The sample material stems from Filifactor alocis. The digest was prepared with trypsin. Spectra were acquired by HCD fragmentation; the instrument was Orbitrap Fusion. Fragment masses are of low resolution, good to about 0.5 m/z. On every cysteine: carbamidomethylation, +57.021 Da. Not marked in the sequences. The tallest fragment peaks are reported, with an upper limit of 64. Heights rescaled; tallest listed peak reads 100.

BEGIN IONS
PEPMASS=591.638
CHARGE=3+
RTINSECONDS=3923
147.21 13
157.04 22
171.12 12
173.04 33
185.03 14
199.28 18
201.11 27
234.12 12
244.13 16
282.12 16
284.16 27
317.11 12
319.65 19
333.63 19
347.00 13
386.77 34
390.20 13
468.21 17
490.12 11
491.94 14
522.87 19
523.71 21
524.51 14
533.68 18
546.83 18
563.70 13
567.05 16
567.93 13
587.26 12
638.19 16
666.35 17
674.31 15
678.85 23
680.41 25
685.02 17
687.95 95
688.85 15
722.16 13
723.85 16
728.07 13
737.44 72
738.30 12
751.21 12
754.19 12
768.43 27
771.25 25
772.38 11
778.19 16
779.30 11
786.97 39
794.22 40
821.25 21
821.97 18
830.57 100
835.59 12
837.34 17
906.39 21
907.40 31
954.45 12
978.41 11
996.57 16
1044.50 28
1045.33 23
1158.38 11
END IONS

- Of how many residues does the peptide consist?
  The peptide is 16 residues long.

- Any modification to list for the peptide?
  Nope.

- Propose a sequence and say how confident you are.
  LSVVCGIHLNPDAYSK
Match confidence: high

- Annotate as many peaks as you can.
  y1 (147.21); a2 (173.04); y3²⁺ (199.28); b2 (201.11); y2 (234.12); b3-H2O (282.12); y10³⁺ (386.77); y4 (468.21); y9²⁺ (522.87); y6 (680.41); y12²⁺ (687.95); y13²⁺ (737.44); y14²⁺ (786.97); y7 (794.22); y15²⁺ (830.57); y8 (907.40); y9 (1044.50); y9 M+1 (1045.33)

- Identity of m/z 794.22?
  m/z 794.22 is labelled y7, which refers to the last 7 residues (NPDAYSK), charge 1+.

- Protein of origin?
  Protein translocase subunit SecA (secA, E8RK69), residues 716 to 731.

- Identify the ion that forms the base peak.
  m/z 830.57 is due to y15²⁺, that is, the last 15 residues (SVVCGIHLNPDAYSK), charge 2+.

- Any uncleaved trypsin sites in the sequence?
  No missed cleavages.